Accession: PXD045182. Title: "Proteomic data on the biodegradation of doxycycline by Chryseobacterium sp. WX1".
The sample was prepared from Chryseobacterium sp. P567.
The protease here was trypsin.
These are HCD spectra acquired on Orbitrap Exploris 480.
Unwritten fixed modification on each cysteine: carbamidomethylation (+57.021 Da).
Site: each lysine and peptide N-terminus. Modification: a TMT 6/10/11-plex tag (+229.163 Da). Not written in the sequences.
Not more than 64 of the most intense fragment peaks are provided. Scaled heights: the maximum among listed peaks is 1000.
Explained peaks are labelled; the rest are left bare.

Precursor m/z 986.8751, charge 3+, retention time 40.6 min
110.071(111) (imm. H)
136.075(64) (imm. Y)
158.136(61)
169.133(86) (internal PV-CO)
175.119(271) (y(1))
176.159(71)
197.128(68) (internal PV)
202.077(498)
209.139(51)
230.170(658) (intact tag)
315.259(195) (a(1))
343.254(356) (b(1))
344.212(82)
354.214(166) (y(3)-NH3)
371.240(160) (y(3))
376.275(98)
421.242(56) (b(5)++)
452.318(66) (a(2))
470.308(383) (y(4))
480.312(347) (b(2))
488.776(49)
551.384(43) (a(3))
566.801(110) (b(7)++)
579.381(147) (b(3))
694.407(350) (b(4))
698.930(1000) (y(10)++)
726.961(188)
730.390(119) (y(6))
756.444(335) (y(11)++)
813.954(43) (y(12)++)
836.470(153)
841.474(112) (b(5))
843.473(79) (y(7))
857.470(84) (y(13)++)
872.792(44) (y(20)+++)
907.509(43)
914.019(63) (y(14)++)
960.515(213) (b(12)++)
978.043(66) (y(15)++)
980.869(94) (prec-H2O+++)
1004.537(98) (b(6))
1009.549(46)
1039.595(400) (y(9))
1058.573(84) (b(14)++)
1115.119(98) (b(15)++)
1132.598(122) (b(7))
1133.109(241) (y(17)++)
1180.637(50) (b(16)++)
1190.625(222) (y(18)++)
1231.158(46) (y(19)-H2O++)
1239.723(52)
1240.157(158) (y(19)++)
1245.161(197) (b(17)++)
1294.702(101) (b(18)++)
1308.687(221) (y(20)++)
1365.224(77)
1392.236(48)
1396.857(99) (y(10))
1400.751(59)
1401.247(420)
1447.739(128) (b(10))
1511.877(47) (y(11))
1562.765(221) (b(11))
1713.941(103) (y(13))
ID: LHVDFYQLSDDKPVIMEVPVR (prob. 0.99)
Monoisotopic mass: 2957.6090 Da
Matched intensity: 81%
Backbone bonds with an ion: 18 of 20
Protein: Large ribosomal subunit protein bL25 (rplY, A0A1Z3W7D0)
Protein positions: 86-106
Cleavage: one end was not made by the enzyme